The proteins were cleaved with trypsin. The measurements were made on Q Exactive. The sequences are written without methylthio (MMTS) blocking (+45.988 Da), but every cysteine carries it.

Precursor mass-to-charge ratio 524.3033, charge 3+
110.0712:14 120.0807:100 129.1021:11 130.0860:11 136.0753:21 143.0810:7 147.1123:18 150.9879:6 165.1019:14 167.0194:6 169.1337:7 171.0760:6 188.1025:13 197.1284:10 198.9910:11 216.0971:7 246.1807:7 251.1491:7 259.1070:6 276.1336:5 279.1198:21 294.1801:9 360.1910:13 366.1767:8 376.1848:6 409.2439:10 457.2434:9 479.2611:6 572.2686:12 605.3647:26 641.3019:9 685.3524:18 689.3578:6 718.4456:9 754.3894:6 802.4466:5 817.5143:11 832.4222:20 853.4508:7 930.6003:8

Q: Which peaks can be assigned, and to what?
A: 147.1123: y1; 246.1807: y2; 409.2439: y3; 605.3647: y5; 718.4456: y6; 817.5143: y7; 930.6003: y8; 276.1336: b2; 641.3019: b5; 754.3894: b6; 853.4508: b7; 129.1021: y1-H2O; 130.0860: y1-NH3; 259.1070: b2-NH3; 169.1337: int. PV-CO; 197.1284: int. PV; 251.1491: int. IH; 360.1910: int. PVY; 366.1767: int. DIH; 479.2611: int. DIHL; 110.0712: imm(H); 120.0807: imm(F); 136.0753: imm(Y)

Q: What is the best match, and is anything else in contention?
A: FQDIHLVIPVYVK
Estimated confidence: near certain

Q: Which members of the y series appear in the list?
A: y1, y2, y3, y5, y6, y7 and y8.

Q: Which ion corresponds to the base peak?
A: You are looking at imm(F) at m/z 120.0807, which corresponds to the immonium ion of phenylalanine.

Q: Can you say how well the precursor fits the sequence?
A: Expected m/z 524.3046; deviation -2.4 ppm.